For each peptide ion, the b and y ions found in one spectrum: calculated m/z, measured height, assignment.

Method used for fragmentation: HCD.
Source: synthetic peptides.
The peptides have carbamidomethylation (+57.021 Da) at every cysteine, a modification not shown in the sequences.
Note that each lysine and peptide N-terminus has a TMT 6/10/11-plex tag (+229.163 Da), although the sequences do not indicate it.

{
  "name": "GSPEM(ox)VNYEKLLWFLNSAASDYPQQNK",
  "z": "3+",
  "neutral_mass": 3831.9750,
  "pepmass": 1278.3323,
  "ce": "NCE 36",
  "ms2": {"287.1917": [8, "b1"], "374.2237": [27, "b2"], "376.2757": [25, "y1"], "422.2479": [5, "y5²⁺"], "490.3187": [22, "y2"], "503.7796": [2, "y6²⁺"], "600.3190": [11, "b4"], "618.3773": [20, "y3"], "746.4358": [7, "y4"], "747.3544": [3, "b5"], "805.4185": [12, "b10²⁺"], "843.4886": [100, "y5"], "861.9604": [14, "b11²⁺"], "918.5025": [21, "b12²⁺"], "1006.5519": [50, "y6"], "1011.5422": [15, "b13²⁺"], "1085.0764": [8, "b14²⁺"], "1121.5789": [11, "y7"], "1141.6184": [3, "b15²⁺"], "1198.6399": [4, "b16²⁺"], "1208.6108": [22, "y8"], "1279.6479": [51, "y9"], "1350.6851": [9, "y10"], "1437.7172": [10, "y11"], "1551.7600": [8, "y12"], "1664.8441": [5, "y13"], "1811.9126": [4, "y14"]}
}

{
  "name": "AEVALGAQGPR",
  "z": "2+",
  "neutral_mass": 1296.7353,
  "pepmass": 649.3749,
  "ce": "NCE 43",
  "ms2": {"175.1190": [23, "y1"], "272.1717": [15, "y2"], "301.2073": [47, "b1"], "329.1932": [20, "y3"], "430.2499": [92, "b2"], "457.2518": [8, "y4"], "528.2889": [8, "y5"], "529.3184": [61, "b3"], "585.3104": [20, "y6"], "600.3555": [100, "b4"], "698.3944": [19, "y7"], "713.4395": [33, "b5"], "769.4315": [30, "y8"], "770.4610": [64, "b6"], "841.4981": [25, "b7"], "868.4999": [35, "y9"], "969.5566": [8, "b8"], "997.5425": [24, "y10"], "1026.5781": [3, "b9"]}
}

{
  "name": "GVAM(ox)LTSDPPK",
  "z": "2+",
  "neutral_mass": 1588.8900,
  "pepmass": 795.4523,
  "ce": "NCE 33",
  "ms2": {"287.1917": [2, "b1"], "376.2757": [27, "y1"], "386.2601": [7, "b2"], "457.2972": [6, "b3"], "473.3285": [9, "y2"], "570.3813": [100, "y3"], "604.3326": [3, "b4"], "717.4167": [2, "b5"], "772.4402": [2, "y5"], "818.4644": [1, "b6"], "873.4879": [1, "y6"], "1020.5233": [22, "b8"]}
}

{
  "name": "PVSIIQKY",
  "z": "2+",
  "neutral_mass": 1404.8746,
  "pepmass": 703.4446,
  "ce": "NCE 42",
  "ms2": {"327.2230": [5, "b1"], "426.2914": [46, "b2"], "513.3234": [100, "b3"], "539.3391": [43, "y2"], "540.3367": [7, "y7²⁺"], "612.9077": [9, "b7²⁺"], "626.4075": [80, "b4"], "667.3976": [48, "y3"], "739.4915": [50, "b5"], "780.4817": [46, "y4"], "867.5501": [30, "b6"], "893.5658": [14, "y5"], "980.5978": [32, "y6"], "1079.6663": [7, "y7"]}
}

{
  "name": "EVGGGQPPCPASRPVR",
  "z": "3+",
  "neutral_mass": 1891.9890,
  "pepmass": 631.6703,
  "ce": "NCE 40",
  "ms2": {"175.1190": [47, "y1"], "264.1743": [2, "y4²⁺"], "307.6903": [1, "y5²⁺"], "359.2128": [44, "b1"], "371.2401": [24, "y3"], "391.7352": [12, "y7²⁺"], "458.2812": [22, "b2"], "471.7505": [3, "y8²⁺"], "515.3027": [19, "b3"], "520.2769": [19, "y9²⁺"], "527.3412": [1, "y4"], "568.8033": [49, "y10²⁺"], "572.3242": [32, "b4"], "614.3733": [2, "y5"], "629.3456": [61, "b5"], "632.8326": [1, "y11²⁺"], "661.3433": [2, "y12²⁺"], "685.4104": [2, "y6"], "689.8541": [3, "y13²⁺"], "718.3648": [14, "y14²⁺"], "757.4042": [100, "b6"], "761.8853": [5, "b13²⁺"], "767.8990": [19, "y15²⁺"], "782.4631": [20, "y7"], "810.4117": [2, "b14²⁺"], "854.4570": [2, "b7"], "859.9459": [9, "b15²⁺"], "942.4938": [7, "y8"], "1039.5465": [18, "y9"], "1111.5404": [2, "b9"], "1136.5994": [13, "y10"], "1279.6302": [2, "b11"], "1366.6622": [1, "b12"], "1378.7008": [1, "y13"], "1435.7223": [1, "y14"], "1534.7906": [2, "y15"]}
}